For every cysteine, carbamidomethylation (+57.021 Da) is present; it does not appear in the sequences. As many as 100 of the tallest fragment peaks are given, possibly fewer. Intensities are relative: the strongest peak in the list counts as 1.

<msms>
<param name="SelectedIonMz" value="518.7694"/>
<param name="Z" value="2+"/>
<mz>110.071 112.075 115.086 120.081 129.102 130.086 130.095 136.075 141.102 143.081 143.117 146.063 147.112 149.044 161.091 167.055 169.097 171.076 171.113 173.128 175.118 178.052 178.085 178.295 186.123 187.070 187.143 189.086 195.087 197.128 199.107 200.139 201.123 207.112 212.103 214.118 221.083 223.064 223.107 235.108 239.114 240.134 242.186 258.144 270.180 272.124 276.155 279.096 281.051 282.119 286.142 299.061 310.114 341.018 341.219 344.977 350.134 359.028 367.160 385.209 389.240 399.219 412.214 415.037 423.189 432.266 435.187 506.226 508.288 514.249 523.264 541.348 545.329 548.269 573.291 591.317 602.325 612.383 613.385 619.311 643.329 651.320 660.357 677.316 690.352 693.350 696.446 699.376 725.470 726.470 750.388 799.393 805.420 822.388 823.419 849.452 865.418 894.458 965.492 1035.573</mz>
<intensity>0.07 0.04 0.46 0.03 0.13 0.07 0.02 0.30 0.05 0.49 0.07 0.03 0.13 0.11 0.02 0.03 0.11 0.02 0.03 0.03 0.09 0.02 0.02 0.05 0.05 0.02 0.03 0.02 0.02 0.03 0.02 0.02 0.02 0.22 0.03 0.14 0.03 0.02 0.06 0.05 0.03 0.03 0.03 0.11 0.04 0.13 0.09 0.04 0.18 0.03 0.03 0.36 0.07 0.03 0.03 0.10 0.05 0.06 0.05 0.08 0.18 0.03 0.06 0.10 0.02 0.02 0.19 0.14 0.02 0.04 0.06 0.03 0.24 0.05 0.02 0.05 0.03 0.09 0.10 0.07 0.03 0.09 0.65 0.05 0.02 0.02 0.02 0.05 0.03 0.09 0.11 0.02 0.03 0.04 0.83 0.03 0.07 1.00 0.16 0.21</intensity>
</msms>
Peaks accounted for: 115.086 -> a2, 129.102 -> y1-H2O, 130.086 -> y1-NH3, 136.075 -> Y immonium, 143.081 -> b2, 147.112 -> y1, 186.123 -> a3, 207.112 -> int(AY-CO), 214.118 -> b3, 235.108 -> int(AY), 242.186 -> int(K[+27.9949]L-CO), 258.144 -> y2-H2O, 270.180 -> int(K[+27.9949]L), 272.124 -> int(DK[+27.9949]), 276.155 -> y2, 279.096 -> int(YD), 350.134 -> int(AYD), 385.209 -> int(DK[+27.9949]L), 389.240 -> y3, 412.214 -> y6^2, 435.187 -> int(YDK[+27.9949]), 506.226 -> int(AYDK[+27.9949]), 514.249 -> int(DK[+27.9949]LE), 545.329 -> y4, 548.269 -> int(YDK[+27.9949]L), 643.329 -> y5-NH3, 660.357 -> y5, 823.419 -> y6, 894.458 -> y7, 965.492 -> y8
Top candidate: AAAYDK[+27.9949]LEK (probable, 90%)
Mods: formylation on K6; Molecular formula: C46H73N11O16; Backbone bonds with an ion: 8 of 8; Precursor neutral mass: 1035.524 Da

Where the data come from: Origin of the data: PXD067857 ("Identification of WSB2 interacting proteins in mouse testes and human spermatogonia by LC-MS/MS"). Species listed for the study: Homo sapiens and Mus musculus. The sample: material: testis lysate; treatment: control IgG pull-down. Proteolysis was carried out with trypsin. The data come from Orbitrap Fusion Lumos. These are deconvoluted peaks, so an ion of higher charge, the precursor included, can appear at its 1+ m/z.